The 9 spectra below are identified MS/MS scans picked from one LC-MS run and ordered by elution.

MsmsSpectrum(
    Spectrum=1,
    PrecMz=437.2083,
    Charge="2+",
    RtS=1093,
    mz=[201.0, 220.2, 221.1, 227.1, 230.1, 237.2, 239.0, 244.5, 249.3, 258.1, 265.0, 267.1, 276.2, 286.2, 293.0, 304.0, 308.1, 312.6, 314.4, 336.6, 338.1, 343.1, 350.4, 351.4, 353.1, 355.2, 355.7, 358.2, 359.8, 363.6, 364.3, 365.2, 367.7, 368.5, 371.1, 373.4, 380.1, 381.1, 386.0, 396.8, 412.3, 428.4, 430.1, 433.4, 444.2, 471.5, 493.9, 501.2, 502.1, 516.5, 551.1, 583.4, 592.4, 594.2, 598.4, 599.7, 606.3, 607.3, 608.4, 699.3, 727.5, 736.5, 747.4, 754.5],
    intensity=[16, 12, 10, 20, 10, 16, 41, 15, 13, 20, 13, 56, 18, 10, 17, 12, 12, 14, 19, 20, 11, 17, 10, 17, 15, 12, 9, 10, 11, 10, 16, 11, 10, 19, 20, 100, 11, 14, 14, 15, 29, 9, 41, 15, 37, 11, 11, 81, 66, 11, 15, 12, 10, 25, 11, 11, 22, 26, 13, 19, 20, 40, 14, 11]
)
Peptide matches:
  HEYAPEK (confidence 99%)
Share of listed intensity explained: 39%
Measured neutral mass: 872.402 Da
Peak annotations:
276.2 → y2
373.4 → y3
444.2 → y4
607.3 → y5
736.5 → y6
267.1 → b2
430.1 → b3
501.2 → b4
598.4 → b5
412.3 → b3-H2O
239.0 → a2
428.4 → precursor-H2O^2
608.4 → y5 M+1

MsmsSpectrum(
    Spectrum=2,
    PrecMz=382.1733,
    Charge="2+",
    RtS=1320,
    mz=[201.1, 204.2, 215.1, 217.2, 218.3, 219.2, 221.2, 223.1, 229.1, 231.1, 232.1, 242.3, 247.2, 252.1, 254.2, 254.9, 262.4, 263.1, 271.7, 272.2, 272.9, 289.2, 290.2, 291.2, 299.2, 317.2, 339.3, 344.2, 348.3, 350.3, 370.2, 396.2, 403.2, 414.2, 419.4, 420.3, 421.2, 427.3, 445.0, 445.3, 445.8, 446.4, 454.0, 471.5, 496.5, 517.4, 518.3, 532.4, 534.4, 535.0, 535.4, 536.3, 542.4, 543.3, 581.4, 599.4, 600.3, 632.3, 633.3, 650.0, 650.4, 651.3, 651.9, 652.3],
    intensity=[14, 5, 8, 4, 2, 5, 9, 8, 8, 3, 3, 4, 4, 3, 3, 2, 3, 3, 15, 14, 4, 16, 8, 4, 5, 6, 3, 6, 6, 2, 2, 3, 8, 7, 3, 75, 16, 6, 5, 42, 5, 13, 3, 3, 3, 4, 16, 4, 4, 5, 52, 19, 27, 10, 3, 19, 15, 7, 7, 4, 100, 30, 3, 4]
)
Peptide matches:
  IDDMGGR (confidence 98%)
Share of listed intensity explained: 54%
Measured neutral mass: 762.332 Da
Peak annotations:
232.1 → y2
289.2 → y3
420.3 → y4
535.4 → y5
650.4 → y6
344.2 → b3
532.4 → b5
272.2 → y3-NH3
403.2 → y4-NH3
518.3 → y5-NH3
632.3 → y6-H2O
201.1 → a2
421.2 → y4 M+1
536.3 → y5 M+1
651.3 → y6 M+1

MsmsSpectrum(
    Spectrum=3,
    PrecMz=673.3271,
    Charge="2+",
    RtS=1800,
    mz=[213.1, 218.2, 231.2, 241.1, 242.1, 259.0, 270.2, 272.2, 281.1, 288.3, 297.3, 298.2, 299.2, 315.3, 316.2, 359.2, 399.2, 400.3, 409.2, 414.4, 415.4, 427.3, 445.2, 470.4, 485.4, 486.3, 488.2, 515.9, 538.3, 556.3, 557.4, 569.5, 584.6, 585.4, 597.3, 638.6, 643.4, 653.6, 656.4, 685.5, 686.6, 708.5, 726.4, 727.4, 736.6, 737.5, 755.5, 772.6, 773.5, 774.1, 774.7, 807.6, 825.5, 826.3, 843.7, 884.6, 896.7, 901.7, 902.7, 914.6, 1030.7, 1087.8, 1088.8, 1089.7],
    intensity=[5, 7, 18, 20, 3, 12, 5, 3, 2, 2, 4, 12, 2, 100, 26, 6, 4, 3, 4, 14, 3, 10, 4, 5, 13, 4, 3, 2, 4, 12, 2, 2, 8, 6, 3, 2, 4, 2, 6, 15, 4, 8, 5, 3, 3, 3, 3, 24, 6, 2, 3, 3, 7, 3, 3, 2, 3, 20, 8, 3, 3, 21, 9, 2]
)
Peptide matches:
  EEGEESTVAVPAK (confidence 99%)
Share of listed intensity explained: 76%
Organism: Arabidopsis thaliana
Measured neutral mass: 1344.640 Da
Peak annotations:
218.2 → y2
315.3 → y3
414.4 → y4
485.4 → y5
584.6 → y6
685.5 → y7
772.6 → y8
901.7 → y9
1030.7 → y10
515.9 → y10^2
1087.8 → y11
259.0 → b2
316.2 → b3
445.2 → b4
297.3 → y3-H2O
884.6 → y9-NH3
241.1 → b2-H2O
298.2 → b3-H2O
427.3 → b4-H2O
556.3 → b5-H2O
643.4 → b6-H2O
231.2 → a2
288.3 → a3
415.4 → y4 M+1
486.3 → y5 M+1
557.4 → b5-H2O M+1
686.6 → y7 M+1
773.5 → y8 M+1
902.7 → y9 M+1
1088.8 → y11 M+1

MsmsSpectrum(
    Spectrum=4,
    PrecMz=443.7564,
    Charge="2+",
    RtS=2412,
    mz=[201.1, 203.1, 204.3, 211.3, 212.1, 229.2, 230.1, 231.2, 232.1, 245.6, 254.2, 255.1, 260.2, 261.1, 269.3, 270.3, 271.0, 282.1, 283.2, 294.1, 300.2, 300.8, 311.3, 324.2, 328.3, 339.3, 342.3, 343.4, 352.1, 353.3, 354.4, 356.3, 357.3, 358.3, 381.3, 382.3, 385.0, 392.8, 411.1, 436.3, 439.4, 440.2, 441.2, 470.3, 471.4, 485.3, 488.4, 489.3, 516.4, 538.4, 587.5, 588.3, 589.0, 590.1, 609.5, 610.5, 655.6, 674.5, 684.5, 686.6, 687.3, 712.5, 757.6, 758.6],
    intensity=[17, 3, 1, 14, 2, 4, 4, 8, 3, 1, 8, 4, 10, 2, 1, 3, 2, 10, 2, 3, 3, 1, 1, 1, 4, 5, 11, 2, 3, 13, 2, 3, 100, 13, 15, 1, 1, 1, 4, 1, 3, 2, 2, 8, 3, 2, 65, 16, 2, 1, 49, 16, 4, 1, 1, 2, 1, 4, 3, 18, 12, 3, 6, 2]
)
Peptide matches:
  EAVVMPIK (confidence 99%)
Share of listed intensity explained: 67%
Organism: Arabidopsis thaliana
Measured neutral mass: 885.498 Da
Peak annotations:
260.2 → y2
357.3 → y3
488.4 → y4
587.5 → y5
686.6 → y6
757.6 → y7
201.1 → b2
300.2 → b3
339.3 → y3-H2O
282.1 → b3-H2O
381.3 → b4-H2O
358.3 → y3 M+1
382.3 → b4-H2O M+1
489.3 → y4 M+1
588.3 → y5 M+1
758.6 → y7 M+1

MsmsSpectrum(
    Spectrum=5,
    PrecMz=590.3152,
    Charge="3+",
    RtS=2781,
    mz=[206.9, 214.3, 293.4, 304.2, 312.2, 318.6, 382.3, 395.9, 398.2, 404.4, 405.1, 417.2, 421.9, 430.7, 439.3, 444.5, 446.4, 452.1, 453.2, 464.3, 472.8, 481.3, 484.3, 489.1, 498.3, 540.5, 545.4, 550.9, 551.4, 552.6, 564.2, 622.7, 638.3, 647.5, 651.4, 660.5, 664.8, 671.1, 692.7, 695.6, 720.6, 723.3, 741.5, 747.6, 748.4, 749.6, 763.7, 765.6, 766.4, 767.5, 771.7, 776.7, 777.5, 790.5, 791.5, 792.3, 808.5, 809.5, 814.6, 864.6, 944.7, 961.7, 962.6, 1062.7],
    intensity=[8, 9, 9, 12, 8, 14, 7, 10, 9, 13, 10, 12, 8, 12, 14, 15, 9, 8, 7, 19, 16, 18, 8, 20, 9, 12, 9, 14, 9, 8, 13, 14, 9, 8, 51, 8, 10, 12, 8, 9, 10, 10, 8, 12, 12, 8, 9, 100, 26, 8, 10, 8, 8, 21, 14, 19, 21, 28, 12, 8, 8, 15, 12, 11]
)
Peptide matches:
  VIHNSIGSPVNSFIER (confidence 99%)
Share of listed intensity explained: 42%
Measured neutral mass: 1767.924 Da
Peak annotations:
304.2 → y2
417.2 → y3
564.2 → y4
651.4 → y5
765.6 → y6
864.6 → y7
961.7 → y8
481.3 → y8^2
464.3 → b4
551.4 → b5
808.5 → b8
405.1 → b8^2
748.4 → y6-NH3
944.7 → y8-NH3
647.5 → b6-NH3
395.9 → b8-H2O^2
444.5 → b9-H2O^2
766.4 → y6 M+1

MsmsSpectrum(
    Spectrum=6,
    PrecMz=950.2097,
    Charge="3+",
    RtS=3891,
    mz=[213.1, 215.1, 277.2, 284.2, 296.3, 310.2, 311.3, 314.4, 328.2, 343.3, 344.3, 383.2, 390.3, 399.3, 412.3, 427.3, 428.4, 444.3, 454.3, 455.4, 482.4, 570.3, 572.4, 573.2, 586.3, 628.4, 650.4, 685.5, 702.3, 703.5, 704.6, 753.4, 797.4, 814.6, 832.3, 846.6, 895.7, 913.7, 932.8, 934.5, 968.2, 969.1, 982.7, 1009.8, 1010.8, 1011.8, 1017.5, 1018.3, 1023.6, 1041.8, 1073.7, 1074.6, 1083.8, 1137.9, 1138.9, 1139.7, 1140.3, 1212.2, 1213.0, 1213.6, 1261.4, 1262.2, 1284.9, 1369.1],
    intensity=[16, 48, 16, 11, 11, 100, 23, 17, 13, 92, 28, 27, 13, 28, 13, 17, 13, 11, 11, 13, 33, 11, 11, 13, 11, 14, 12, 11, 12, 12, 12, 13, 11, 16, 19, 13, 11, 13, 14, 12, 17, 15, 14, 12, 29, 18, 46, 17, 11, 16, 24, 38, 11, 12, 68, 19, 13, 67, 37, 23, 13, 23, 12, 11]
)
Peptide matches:
  LTLVFEIVADRPIAGDKPVGEVSVPVK (confidence 90%)
Share of listed intensity explained: 42%
Measured neutral mass: 2847.607 Da
Peak annotations:
343.3 → y3
628.4 → y6
814.6 → y8
913.7 → y9
1010.8 → y10
1138.9 → y11
1017.5 → y20^2
1261.4 → y24^2
215.1 → b2
328.2 → b3
427.3 → b4
703.5 → b6
1018.3 → b19^2
310.2 → b3-H2O
685.5 → b6-H2O
1073.7 → y21^2 or a10
1011.8 → y10 M+1
1139.7 → y11 M+1

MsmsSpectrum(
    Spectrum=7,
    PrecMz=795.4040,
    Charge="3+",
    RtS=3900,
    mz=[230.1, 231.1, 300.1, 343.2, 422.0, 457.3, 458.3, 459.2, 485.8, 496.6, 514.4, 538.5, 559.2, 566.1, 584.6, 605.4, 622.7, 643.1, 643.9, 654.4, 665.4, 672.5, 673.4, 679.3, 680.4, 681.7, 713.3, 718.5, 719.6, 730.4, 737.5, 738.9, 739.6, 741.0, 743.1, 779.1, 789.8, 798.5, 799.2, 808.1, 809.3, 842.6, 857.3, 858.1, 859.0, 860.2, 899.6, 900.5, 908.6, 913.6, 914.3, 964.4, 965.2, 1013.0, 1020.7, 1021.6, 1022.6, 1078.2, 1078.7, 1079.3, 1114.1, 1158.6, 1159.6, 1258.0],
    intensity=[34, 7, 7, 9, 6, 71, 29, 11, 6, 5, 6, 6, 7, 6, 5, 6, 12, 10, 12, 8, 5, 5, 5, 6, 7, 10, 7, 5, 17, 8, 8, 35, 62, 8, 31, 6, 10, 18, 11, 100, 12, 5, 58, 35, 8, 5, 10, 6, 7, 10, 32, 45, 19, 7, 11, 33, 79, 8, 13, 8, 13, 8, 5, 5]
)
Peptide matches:
  SAALDTLVHPFFDELRDPNAR (confidence 90%)
Share of listed intensity explained: 39%
Measured neutral mass: 2383.190 Da
Peak annotations:
457.3 → y4
485.8 → y8^2
738.9 → y12^2
857.3 → y14^2
913.6 → y15^2
643.1 → y16^3
1021.6 → y17^2
1078.2 → y18^2
743.1 → y19^3
230.1 → b3
343.2 → b4
559.2 → b6
672.5 → b7
908.6 → b9
798.5 → y13-H2O^2
654.4 → b7-H2O
681.7 → y17^3 or y11-H2O^2
964.4 → y16^2 or b17^2
789.8 → precursor-H2O^3

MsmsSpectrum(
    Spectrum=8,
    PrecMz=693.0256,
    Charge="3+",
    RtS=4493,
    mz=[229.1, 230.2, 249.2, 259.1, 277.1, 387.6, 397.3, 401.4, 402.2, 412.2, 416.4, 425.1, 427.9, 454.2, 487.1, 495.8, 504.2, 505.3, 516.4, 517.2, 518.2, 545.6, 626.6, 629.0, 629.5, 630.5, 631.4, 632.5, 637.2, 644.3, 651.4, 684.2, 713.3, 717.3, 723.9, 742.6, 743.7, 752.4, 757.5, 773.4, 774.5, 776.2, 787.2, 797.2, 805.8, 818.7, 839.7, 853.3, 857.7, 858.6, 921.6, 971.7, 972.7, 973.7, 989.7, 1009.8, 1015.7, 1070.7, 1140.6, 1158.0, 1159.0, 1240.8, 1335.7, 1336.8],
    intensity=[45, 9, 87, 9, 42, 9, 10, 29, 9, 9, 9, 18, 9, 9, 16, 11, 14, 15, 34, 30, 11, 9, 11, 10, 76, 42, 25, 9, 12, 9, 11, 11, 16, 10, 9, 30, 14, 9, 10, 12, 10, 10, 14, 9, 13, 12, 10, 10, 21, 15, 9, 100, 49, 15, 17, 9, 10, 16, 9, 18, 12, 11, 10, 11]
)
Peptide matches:
  YIIDGPNM(ox)SVNDIIDILR (confidence 99%)
Share of listed intensity explained: 48%
Measured neutral mass: 2076.055 Da
Peak annotations:
401.4 → y3
516.4 → y4
629.5 → y5
742.6 → y6
857.7 → y7
971.7 → y8
1070.7 → y9
787.2 → y14^2
277.1 → b2
505.3 → b4
773.4 → b7
1335.7 → b12
249.2 → a2
402.2 → y3 M+1
743.7 → y6 M+1
858.6 → y7 M+1
972.7 → y8 M+1

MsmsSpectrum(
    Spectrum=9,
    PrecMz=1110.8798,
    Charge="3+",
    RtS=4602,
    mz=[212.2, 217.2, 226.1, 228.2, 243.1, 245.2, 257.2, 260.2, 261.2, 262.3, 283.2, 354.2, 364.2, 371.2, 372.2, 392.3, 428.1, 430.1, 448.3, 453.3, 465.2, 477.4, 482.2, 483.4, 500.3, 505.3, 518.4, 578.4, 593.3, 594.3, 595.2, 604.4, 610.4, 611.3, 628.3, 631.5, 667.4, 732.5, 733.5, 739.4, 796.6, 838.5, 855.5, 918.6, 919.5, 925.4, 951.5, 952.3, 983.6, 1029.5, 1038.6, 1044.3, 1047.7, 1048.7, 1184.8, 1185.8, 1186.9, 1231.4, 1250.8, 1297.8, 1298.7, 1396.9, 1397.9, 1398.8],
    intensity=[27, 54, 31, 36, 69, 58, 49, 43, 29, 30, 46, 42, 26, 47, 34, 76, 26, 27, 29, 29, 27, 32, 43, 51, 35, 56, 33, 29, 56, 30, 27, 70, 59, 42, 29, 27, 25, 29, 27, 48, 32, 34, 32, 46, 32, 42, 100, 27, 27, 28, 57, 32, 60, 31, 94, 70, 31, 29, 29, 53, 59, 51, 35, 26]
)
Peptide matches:
  EAGQNQQVQNFGEPFFLVIHEGETLEEIK (confidence 98%)
Share of listed intensity explained: 32%
Measured neutral mass: 3329.618 Da
Peak annotations:
518.4 → y4
631.5 → y5
732.5 → y6
918.6 → y8
1047.7 → y9
1184.8 → y10
1297.8 → y11
1396.9 → y12
951.5 → y16^2
1044.3 → y18^2
500.3 → b5
628.3 → b6
855.5 → b8
983.6 → b9
1029.5 → y9-H2O
919.5 → y8 M+1
1048.7 → y9 M+1
1185.8 → y10 M+1
1397.9 → y12 M+1

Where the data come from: Biological source: Arabidopsis thaliana. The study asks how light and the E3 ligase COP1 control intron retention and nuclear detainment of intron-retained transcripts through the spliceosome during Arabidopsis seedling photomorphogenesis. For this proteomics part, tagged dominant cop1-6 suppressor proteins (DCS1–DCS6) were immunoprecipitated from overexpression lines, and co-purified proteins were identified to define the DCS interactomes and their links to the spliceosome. Experimental condition: genotype: DCS4 overexpression (Flag tag); treatment: immunoprecipitation bait DCS4 (Flag tag). For digestion, trypsin was used. Acquired on Orbitrap Fusion with HCD. Low-resolution MS/MS; allow 0.5 m/z on fragment masses.